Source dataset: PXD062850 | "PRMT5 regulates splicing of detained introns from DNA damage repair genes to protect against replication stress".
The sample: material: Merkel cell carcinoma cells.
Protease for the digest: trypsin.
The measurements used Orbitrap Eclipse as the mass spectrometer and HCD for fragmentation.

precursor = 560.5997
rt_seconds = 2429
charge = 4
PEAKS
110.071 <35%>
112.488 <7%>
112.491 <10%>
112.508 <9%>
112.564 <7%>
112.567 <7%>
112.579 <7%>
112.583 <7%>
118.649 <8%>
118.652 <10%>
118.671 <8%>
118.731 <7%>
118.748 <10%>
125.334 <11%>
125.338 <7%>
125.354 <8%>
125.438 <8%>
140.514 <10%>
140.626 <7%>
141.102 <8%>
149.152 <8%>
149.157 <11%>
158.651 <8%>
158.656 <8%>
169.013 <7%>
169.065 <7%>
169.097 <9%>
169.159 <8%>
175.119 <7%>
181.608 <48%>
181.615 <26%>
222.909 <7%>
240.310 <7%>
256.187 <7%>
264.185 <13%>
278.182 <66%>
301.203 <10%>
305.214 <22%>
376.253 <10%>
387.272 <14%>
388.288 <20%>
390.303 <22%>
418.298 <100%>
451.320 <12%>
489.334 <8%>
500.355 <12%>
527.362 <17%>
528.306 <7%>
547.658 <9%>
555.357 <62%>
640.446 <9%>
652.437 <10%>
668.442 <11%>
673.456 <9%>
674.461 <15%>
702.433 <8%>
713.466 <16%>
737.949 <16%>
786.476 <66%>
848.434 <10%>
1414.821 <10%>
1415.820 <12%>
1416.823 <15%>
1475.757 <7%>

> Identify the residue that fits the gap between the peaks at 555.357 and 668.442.
The two peaks differ by 113.085; this matches leucine or isoleucine (L/I), residue mass 113.084.

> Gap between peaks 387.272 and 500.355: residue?
gap=113.083; residue=leucine or isoleucine (L/I); residue mass=113.084

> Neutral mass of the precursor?
The value is 2238.370 Da, the product of (m/z − 1.00728) and 4.

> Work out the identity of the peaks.
y1 = 175.119, y3 = 387.272, y4 = 500.355, y6 = 713.466, y9²⁺ = 702.433, y10²⁺ = 737.949, y11²⁺ = 786.476, b1 = 418.298, b2 = 555.357, b2²⁺ = 278.182, b3 = 668.442, b9³⁺ = 547.658, a1 = 390.303, a2 = 527.362, a3 = 640.446, int(PA-CO) = 141.102, int(PA) = 169.097, imm. H = 110.071, tag ion = 305.214

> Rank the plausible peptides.
[+304.2071]-IHLPAK[+304.2071]EENVILVR, very strong